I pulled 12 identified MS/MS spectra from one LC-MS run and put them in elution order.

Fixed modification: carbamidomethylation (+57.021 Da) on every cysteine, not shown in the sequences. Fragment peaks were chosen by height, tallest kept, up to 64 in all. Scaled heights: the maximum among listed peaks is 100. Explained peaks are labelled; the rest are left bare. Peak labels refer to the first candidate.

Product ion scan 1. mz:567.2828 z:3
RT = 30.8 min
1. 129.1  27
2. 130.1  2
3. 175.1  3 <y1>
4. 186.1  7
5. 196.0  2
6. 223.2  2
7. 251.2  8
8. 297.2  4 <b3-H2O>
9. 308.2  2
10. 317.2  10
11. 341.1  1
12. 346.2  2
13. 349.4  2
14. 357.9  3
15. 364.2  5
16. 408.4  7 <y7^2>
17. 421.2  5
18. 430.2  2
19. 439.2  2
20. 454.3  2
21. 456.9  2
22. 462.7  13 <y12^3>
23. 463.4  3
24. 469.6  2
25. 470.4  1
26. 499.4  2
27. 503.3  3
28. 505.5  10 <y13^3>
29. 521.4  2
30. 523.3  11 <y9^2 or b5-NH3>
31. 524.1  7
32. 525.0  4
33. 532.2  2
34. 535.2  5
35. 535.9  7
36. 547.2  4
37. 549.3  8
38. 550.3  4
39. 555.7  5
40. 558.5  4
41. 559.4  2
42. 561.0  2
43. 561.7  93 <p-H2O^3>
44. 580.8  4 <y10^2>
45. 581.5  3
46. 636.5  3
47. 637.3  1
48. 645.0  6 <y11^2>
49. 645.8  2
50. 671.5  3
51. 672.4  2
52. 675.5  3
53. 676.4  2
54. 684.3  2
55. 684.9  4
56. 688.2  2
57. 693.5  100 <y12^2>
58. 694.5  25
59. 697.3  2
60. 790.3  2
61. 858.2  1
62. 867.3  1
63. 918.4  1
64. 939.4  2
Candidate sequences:
1. EGKPQDTETPGQTRR 0.99
Modified residues: none; Chemical formula: C68H114N24O27; Share of listed intensity explained: 54%

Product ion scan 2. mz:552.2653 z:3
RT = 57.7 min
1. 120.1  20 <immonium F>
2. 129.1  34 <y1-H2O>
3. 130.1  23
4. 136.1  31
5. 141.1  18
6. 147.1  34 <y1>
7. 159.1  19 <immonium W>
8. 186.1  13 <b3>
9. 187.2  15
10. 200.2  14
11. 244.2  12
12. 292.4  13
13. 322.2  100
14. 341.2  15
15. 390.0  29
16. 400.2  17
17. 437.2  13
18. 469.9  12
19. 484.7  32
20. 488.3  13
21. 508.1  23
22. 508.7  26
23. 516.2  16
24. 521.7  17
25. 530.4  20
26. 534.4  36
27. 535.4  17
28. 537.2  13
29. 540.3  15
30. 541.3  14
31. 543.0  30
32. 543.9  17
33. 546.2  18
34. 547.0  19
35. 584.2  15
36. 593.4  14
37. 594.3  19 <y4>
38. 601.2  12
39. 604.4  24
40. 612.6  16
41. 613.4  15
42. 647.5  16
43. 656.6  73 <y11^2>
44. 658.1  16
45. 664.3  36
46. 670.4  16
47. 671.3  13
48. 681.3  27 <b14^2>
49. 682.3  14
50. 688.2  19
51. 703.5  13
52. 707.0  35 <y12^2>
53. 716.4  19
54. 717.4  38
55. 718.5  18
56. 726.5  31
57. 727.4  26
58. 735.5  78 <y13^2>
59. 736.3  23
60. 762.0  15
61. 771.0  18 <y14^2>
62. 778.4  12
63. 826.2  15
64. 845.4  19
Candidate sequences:
1. GGAGTSQDGTTKNWFK 0.99
Modified residues: none; Chemical formula: C71H107N21O25; Share of listed intensity explained: 25%

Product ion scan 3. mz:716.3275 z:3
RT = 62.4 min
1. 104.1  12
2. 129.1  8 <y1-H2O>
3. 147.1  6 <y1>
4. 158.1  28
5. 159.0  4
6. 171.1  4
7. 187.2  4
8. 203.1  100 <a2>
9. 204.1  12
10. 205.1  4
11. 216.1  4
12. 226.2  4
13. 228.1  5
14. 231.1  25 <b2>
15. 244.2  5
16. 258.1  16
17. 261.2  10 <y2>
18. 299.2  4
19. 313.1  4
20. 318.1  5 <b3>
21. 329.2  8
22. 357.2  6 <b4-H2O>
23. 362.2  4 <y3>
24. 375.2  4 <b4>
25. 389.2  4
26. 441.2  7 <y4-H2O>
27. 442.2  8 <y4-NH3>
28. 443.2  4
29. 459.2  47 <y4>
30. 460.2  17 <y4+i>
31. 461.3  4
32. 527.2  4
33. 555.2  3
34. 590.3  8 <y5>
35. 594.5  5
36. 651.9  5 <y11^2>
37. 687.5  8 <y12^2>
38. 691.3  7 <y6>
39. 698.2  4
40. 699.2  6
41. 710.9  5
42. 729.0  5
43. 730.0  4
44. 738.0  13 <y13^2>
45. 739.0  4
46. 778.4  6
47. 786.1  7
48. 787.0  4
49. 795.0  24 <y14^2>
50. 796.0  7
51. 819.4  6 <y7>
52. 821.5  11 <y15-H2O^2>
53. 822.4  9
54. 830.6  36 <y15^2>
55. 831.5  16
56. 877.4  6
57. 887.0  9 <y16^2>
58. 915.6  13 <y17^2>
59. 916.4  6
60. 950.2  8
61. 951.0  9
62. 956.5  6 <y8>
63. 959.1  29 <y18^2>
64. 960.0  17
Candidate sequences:
1. MVSGLANTADACHQTMPTNK 0.99
Modified residues: only the fixed ones; Chemical formula: C86H143N27O31S3; Share of listed intensity explained: 62%

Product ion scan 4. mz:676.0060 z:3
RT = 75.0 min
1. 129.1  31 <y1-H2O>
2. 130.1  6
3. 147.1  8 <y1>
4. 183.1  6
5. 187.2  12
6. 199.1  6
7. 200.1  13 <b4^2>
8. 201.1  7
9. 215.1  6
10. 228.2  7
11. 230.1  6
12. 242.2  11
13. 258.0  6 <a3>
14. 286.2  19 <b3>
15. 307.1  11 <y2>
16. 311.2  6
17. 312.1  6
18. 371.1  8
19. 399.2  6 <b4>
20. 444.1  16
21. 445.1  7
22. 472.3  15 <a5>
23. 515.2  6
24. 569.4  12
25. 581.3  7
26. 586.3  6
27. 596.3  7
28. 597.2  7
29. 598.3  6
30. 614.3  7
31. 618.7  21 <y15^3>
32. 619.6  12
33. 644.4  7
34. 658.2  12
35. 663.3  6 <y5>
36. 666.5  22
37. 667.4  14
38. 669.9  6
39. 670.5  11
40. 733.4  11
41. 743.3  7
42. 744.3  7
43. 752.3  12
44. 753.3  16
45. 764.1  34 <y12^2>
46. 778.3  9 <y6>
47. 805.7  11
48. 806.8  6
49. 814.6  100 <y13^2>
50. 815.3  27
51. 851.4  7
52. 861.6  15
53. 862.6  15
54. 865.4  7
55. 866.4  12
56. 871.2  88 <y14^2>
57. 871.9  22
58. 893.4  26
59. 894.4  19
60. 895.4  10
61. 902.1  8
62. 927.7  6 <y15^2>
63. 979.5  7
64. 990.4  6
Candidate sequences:
1. GDILTGRPFYKDINECK 0.99
Modified residues: only the fixed ones; Chemical formula: C89H140N24O28S; Share of listed intensity explained: 43%

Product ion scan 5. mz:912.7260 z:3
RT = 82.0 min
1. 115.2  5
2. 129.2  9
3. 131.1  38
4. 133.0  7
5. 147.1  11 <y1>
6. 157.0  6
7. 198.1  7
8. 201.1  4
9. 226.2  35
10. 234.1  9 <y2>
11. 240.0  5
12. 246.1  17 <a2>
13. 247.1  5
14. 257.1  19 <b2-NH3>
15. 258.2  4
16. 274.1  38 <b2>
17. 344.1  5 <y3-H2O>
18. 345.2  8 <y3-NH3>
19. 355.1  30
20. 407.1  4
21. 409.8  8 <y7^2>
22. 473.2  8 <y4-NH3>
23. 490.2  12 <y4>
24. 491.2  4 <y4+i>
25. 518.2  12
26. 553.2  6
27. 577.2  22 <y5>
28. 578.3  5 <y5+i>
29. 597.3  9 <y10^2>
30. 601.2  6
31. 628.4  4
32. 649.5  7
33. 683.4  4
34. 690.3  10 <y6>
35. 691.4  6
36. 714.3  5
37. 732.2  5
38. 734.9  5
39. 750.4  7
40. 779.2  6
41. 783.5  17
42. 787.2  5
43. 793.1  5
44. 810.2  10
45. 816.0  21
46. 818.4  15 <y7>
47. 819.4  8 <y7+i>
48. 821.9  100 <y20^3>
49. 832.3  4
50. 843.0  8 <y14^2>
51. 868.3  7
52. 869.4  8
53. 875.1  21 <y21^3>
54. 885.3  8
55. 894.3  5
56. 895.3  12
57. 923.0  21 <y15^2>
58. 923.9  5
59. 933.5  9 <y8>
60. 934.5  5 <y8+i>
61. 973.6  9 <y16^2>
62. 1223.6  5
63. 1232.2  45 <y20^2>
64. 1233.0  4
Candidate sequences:
1. ICPQEYTCCTTEMEDKLSQQSK 0.99
Modified residues: only the fixed ones; Chemical formula: C110H178N30O43S4; Share of listed intensity explained: 55%

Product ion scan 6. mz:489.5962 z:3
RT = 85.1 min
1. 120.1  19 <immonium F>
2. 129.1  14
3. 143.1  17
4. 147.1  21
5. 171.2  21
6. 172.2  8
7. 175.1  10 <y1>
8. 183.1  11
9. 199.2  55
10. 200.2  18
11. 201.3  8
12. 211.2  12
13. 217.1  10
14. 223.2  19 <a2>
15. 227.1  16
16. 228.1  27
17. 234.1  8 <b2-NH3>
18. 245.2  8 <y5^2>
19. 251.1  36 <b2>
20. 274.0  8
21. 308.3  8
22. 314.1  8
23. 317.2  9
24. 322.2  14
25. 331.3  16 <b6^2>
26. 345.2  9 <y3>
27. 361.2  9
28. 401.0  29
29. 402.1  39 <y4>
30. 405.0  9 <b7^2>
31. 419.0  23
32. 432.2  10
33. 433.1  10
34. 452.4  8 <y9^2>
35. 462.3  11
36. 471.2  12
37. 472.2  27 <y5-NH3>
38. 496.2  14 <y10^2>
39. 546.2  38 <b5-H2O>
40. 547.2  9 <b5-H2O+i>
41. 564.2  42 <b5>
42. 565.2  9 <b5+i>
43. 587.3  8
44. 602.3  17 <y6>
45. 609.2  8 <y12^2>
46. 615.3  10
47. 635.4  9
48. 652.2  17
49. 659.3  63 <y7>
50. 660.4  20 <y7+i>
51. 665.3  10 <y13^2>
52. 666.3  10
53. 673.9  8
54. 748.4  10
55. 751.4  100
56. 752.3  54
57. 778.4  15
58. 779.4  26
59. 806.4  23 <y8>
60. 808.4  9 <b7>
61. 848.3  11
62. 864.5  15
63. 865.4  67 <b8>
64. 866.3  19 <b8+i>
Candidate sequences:
1. HIPESPFGLSGGLR 0.99
Modified residues: none; Chemical formula: C66H103N19O19; Share of listed intensity explained: 45%

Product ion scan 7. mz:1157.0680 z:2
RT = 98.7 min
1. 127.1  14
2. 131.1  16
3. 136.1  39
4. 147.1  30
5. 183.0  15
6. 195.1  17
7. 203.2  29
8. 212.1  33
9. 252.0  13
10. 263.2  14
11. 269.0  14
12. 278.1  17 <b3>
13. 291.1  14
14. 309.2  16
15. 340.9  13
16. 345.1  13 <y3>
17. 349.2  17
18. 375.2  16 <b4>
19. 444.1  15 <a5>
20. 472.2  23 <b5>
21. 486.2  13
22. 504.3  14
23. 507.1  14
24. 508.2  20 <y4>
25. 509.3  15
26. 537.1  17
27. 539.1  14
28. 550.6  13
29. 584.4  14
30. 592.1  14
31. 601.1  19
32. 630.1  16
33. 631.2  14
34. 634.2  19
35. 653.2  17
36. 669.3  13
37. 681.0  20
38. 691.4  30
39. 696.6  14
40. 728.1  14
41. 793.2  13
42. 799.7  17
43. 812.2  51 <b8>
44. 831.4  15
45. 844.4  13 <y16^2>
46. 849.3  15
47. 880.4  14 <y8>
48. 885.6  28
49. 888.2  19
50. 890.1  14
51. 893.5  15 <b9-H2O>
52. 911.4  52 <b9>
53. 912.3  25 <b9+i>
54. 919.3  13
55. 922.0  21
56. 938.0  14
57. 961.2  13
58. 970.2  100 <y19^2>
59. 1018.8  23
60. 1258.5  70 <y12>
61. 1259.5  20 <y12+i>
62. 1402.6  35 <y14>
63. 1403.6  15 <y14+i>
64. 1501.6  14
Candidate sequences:
1. YGGPPPGWVGSPPPSGSEVYIGR 0.90
Modified residues: none; Chemical formula: C107H153N27O31; Share of listed intensity explained: 39%

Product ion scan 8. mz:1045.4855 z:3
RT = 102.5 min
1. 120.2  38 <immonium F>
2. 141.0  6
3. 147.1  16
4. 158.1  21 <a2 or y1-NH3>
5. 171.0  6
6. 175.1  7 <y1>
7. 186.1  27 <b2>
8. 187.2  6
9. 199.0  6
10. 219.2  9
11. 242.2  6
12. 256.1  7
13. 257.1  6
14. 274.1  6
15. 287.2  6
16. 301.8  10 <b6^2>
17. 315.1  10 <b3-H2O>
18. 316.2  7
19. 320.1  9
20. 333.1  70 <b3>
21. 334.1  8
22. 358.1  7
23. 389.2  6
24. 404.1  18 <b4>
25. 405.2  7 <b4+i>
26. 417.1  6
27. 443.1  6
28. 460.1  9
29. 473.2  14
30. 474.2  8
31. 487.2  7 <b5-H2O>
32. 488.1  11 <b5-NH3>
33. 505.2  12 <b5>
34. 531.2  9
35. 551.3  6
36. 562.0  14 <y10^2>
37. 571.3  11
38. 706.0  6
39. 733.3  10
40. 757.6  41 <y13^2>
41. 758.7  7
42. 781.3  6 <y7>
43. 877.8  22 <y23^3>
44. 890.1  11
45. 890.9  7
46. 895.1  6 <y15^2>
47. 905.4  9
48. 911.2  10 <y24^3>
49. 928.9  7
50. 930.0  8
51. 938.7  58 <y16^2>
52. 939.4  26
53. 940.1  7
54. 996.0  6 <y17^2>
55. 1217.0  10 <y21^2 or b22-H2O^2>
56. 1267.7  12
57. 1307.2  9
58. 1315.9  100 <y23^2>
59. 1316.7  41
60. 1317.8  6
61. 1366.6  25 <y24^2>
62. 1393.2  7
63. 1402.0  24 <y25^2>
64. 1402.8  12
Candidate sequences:
1. NAFATPTISLQDSCDYLDRGQPTSSFSR 0.90
Modified residues: only the fixed ones; Chemical formula: C133H204N38O48S; Share of listed intensity explained: 60%

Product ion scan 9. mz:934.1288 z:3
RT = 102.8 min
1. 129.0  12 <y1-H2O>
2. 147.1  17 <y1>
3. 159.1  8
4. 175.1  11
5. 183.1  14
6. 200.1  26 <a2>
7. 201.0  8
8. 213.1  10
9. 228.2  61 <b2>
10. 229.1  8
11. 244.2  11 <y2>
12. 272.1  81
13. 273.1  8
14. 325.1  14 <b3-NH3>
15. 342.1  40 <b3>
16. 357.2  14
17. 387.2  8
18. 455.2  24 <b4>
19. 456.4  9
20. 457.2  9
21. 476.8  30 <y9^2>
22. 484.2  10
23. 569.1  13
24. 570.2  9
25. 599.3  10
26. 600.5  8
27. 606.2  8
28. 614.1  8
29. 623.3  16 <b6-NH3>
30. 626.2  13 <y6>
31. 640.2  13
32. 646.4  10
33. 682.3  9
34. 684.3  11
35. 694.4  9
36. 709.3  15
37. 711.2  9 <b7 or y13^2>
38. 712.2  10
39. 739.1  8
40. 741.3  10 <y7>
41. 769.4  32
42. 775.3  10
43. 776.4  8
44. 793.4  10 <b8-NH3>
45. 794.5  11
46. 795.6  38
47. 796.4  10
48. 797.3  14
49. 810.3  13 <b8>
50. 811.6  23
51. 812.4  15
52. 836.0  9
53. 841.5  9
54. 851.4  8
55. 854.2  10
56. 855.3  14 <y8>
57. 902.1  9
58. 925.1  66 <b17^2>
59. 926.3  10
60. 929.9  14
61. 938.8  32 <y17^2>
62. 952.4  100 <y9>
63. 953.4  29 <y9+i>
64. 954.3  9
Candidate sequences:
1. NLNLNAAVDPDEINIEIPNDSHSAPK 0.99
Modified residues: none; Chemical formula: C119H190N34O44; Share of listed intensity explained: 49%

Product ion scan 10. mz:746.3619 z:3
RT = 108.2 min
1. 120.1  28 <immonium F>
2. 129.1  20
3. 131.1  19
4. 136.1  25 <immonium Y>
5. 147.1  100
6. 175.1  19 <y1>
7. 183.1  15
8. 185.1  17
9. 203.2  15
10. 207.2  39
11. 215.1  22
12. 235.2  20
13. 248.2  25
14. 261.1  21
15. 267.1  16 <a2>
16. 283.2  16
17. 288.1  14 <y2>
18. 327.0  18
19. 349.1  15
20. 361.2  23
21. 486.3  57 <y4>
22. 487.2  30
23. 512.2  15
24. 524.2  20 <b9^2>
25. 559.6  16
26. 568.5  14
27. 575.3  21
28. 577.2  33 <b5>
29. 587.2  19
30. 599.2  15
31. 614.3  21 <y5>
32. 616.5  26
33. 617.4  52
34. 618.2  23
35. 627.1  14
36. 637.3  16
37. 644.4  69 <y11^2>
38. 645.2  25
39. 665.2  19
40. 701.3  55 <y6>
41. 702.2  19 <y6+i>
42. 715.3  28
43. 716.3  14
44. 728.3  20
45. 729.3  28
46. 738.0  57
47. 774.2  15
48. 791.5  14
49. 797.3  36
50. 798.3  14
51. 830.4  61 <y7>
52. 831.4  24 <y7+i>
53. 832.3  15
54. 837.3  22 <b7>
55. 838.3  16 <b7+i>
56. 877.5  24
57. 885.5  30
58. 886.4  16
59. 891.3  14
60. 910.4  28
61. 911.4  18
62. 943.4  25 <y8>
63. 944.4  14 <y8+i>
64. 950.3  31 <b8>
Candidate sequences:
1. M[Oxidation]FPNAPYLPSCLESQPTIR 0.99
Modified residues: oxidation on M1; Chemical formula: C99H153N25O30S2; Share of listed intensity explained: 35%

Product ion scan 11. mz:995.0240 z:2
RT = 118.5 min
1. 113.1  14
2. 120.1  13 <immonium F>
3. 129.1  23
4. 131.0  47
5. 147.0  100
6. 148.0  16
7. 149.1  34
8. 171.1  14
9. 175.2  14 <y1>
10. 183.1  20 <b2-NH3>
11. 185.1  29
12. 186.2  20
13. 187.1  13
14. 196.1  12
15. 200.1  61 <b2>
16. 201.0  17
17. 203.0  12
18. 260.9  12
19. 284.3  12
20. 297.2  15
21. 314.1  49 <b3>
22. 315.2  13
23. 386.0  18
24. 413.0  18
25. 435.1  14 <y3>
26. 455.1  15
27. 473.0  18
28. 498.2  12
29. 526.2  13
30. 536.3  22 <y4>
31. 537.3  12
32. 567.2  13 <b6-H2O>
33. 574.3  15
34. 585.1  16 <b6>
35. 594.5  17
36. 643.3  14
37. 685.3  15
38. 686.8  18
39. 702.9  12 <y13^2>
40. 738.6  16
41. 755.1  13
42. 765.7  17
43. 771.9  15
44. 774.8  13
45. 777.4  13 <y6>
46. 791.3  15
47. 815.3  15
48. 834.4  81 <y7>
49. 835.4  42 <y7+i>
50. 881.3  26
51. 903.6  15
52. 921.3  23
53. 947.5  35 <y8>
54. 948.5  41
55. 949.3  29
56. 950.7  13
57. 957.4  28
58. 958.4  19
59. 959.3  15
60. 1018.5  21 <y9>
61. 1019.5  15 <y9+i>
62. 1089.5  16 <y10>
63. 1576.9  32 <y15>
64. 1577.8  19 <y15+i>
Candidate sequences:
1. AQNVGDSEVAAIGQLTFLR 0.99
Modified residues: none; Chemical formula: C86H141N25O29; Share of listed intensity explained: 36%

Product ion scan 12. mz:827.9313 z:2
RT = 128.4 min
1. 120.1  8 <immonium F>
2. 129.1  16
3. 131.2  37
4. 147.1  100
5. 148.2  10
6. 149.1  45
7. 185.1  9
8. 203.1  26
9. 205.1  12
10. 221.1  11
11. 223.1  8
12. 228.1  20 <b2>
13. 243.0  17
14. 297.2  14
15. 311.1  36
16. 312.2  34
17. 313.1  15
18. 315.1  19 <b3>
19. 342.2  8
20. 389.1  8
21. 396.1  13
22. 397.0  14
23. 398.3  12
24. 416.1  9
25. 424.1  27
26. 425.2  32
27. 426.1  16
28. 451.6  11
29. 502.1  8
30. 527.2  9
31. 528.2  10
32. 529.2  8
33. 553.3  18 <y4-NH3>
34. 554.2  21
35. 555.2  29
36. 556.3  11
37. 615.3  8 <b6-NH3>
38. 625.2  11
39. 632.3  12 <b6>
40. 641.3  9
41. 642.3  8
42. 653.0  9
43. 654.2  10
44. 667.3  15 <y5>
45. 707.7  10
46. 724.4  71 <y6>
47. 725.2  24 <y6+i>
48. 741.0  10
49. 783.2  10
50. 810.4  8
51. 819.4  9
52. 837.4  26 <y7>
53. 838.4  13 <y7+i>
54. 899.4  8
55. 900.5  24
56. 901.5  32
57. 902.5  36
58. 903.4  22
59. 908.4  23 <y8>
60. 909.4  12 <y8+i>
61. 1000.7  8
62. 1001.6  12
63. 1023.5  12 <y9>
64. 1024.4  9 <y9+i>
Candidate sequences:
1. LNSFGLDAIGPFFTR 0.99
Modified residues: none; Chemical formula: C78H115N19O21; Share of listed intensity explained: 25%

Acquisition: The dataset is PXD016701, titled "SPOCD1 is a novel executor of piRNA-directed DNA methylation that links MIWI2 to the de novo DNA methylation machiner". The biological material was derived from Mus musculus. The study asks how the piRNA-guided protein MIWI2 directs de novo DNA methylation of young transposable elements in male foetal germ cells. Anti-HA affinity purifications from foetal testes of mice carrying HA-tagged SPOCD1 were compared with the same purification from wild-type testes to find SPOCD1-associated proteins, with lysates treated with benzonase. E16.5 foetal testes (50 per replicate) lysed hypotonically, benzonase-treated, anti-HA magnetic bead IP, Rapigest elution, trypsin digestion, STAGE-tip desalting; nanoLC (50 cm EasySpray) on Orbitrap Fusion Lumos, label-free DDA. Digested with trypsin. These are HCD spectra acquired on Orbitrap Fusion Lumos. Expect fragment mass errors of up to 0.5 m/z.